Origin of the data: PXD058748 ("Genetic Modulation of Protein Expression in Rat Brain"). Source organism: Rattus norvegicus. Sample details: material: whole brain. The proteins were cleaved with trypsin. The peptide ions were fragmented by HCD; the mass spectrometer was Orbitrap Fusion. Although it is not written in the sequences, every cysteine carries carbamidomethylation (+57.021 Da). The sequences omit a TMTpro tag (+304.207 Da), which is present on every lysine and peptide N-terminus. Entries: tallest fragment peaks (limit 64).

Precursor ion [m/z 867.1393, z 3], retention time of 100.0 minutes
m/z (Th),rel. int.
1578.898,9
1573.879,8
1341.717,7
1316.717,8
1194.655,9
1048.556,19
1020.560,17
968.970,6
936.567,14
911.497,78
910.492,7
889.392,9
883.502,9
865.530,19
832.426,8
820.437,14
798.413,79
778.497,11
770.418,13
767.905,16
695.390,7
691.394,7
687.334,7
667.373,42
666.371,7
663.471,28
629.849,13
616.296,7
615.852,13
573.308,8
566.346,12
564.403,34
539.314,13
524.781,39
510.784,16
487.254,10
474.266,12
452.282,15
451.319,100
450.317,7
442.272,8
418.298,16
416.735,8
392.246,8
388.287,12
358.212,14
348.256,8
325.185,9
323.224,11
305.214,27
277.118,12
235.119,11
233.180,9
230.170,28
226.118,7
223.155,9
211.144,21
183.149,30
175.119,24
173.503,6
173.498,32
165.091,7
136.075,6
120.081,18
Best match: FSQMLHPIFEEASDVIK (very high, 99%)
Mods: only the fixed ones
Monoisotopic mass: 2598.4013 Da
Precursor mass error: -2.0 ppm
Explained intensity: 69%
Bond coverage: 16 of 16
Neutral mass: 2598.396 Da
Order not shown by the fragments: none
Fragment ions:
| m/z | ion |
|---|---|
| 120.081 | immonium F |
| 183.149 | int. PI-CO |
| 211.144 | int. PI |
| 235.119 | int. HP |
| 277.118 | int. FE |
| 305.214 | intact tag |
| 358.212 | int. PIF |
| 451.319 | y(1) |
| 452.282 | b(1) |
| 487.254 | int. PIFE |
| 524.781 | b(6)++ |
| 539.314 | b(2) |
| 564.403 | y(2) |
| 573.308 | b(7)++ |
| 616.296 | int. PIFEE |
| 629.849 | b(8)++ |
| 663.471 | y(3) |
| 667.373 | b(3) |
| 687.334 | int. PIFEEA |
| 767.905 | b(10)++ |
| 770.418 | a(4) |
| 778.497 | y(4) |
| 798.413 | b(4) |
| 832.426 | b(11)++ |
| 865.530 | y(5) |
| 883.502 | a(5) |
| 911.497 | b(5) |
| 936.567 | y(6) |
| 968.970 | b(14)++ |
| 1020.560 | a(6) |
| 1048.556 | b(6) |
| 1194.655 | y(8) |
| 1341.717 | y(9) |